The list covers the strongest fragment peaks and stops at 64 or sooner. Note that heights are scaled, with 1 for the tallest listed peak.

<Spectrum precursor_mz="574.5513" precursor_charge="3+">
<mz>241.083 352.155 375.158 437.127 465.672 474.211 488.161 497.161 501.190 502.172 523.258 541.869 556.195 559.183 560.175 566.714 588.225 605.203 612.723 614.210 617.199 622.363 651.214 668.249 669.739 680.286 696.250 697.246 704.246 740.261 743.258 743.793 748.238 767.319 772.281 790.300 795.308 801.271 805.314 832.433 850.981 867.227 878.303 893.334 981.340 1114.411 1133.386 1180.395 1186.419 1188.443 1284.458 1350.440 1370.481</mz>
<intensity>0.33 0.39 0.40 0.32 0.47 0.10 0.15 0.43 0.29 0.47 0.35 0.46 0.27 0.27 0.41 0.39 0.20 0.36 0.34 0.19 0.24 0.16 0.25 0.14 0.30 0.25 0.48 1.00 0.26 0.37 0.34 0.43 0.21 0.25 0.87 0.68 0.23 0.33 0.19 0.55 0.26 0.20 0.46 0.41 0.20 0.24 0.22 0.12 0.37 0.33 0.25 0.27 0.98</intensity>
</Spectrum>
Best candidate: VHDGPC(cam)EHSSDESEH
Confidence: strong, 90%
Runners-up: none
Modified residues: carbamidomethylation on C6
Share of listed intensity explained: 17%
Bond coverage: 4 of 14
Protein: Serine protease inhibitor Kazal-type 8 (Spink8, Q09TK9)
Measured neutral mass: 1720.632 Da
Assigned peaks: 352.155 (b3), 501.190 (y4), 743.258 (y13 2+), 772.281 (y7-H2O), 795.308 (b7), 1370.481 (y12)

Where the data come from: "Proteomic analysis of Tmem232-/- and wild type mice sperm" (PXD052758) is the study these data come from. Taxonomy: Mus musculus. The study asks how loss of the transmembrane protein TMEM232 causes immotile, malformed sperm and male infertility in mice. Sperm from caudal epididymides of three Tmem232 knockout and three wild-type adult mice were compared by TMT-labelled quantitative proteomics. Conditions of this sample: material: sperm from caudal epididymis; time: 8 weeks old; multiplexed genotypes: Tmem232 knockout and wild type. Peptides were produced with trypsin as the protease. Recorded on timsTOF Pro. The software merged each recognised isotope cluster into one peak at charge 1.